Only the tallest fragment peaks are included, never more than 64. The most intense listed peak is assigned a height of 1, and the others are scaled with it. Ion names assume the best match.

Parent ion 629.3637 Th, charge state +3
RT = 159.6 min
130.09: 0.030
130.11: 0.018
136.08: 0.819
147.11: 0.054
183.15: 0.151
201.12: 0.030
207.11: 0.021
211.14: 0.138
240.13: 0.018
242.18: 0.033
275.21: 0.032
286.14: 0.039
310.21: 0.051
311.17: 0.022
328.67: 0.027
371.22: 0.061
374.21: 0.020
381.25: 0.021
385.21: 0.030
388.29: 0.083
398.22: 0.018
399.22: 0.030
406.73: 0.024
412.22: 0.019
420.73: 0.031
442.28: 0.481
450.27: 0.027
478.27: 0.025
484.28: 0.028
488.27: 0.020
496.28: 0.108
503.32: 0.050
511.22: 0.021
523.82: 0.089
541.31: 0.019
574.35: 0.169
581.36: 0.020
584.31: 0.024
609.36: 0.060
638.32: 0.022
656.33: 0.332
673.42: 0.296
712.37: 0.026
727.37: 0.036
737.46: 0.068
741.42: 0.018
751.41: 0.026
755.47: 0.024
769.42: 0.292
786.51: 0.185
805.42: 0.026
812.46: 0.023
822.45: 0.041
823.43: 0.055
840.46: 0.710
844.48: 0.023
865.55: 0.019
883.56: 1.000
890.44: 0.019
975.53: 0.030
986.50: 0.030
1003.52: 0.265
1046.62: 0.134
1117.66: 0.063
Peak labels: 147.11 [y1], 275.21 [y2], 388.29 [y3], 503.32 [y4], 574.35 [y5], 673.42 [y6], 786.51 [y7], 883.56 [y8], 442.28 [y8++], 1046.62 [y9], 523.82 [y9++], 1117.66 [y10], 484.28 [b5], 541.31 [b6], 656.33 [b7], 328.67 [b7++], 769.42 [b8], 385.21 [b8++], 840.46 [b9], 420.73 [b9++], 1003.52 [b10], 130.09 [y1-NH3], 865.55 [y8-H2O], 240.13 [b2-NH3], 638.32 [b7-H2O], 751.41 [b8-H2O], 822.45 [b9-H2O], 823.43 [b9-NH3], 412.22 [b9-NH3++], 986.50 [b10-NH3], 741.42 [a8], 812.46 [a9], 975.53 [a10], 183.15 [int PL-CO], 211.14 [int PL], 242.18 [int LK], 286.14 [int IGD], 310.21 [int PLV], 374.21 [int YPL], 381.25 [int PLVA], 399.22 [int IGDI], 496.28 [int PLVAD], 609.36 [int PLVADL], 136.08 [imm. Y]
Peptide candidates:
* K(me)NGGIGDIAYPLVADLKK (85%)
Modifications: methylation on K1; Elemental formula: C86H144N22O25; Calculated mass: 1885.0673 Da; Precursor error: +1.0 ppm; Intensity explained: 92%; Bonds covered: 13 of 17; Precursor neutral mass: 1885.069 Da

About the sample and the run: The digestion used trypsin. MS2 spectra: HCD, acquired on Q Exactive.